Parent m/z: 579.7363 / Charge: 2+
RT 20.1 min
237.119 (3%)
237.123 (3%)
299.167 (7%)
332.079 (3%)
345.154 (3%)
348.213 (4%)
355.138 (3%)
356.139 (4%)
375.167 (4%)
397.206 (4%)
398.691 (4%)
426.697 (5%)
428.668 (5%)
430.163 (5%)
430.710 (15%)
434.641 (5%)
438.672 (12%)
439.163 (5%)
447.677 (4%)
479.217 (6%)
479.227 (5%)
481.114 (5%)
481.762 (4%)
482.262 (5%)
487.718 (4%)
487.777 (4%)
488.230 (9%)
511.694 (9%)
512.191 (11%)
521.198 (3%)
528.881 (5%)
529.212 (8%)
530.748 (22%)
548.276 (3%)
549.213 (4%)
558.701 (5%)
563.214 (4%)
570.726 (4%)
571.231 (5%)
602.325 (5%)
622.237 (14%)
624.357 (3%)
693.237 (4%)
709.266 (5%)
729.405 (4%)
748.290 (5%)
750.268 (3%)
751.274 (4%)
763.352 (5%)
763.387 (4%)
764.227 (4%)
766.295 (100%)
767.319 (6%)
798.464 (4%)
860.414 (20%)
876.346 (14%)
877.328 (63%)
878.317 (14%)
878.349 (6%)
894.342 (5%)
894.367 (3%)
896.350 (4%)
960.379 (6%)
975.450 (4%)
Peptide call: TYQGSY(ph)GFR (99%)
Modified residues: phosphorylation on Y6
Calculated monoisotopic mass: 1157.4543 Da
Precursor mass error: +3.2 ppm
Explained intensity: 52%
Bonds covered: 5 of 8
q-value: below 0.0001
From protein: Cellular tumor antigen p53 (TP53, P04637)
Residues: 102-110
Species: Homo sapiens
Observed mass: 1157.458 Da
Marked peaks: 237.12 is a2, 355.14 is y5++, 375.17 is b3-H2O, 438.67 is y7-H2O++, 439.16 is y7-NH3++, 447.68 is y7++, 529.21 is y8++, 530.75 is parent-H3PO4++, 570.73 is parent-H2O++, 571.23 is parent-NH3++, 622.24 is y4, 709.27 is y5, 748.29 is y6-H2O, 766.30 is y6, 876.35 is y7-H2O, 877.33 is y7-NH3, 894.34 is y7

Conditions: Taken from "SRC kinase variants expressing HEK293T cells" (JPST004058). The specimen is from Homo sapiens. Sample conditions: strain: HEK293T; material: cell lysate; extract: TiO2 phosphopeptide enrichment. The proteins had been digested by trypsin.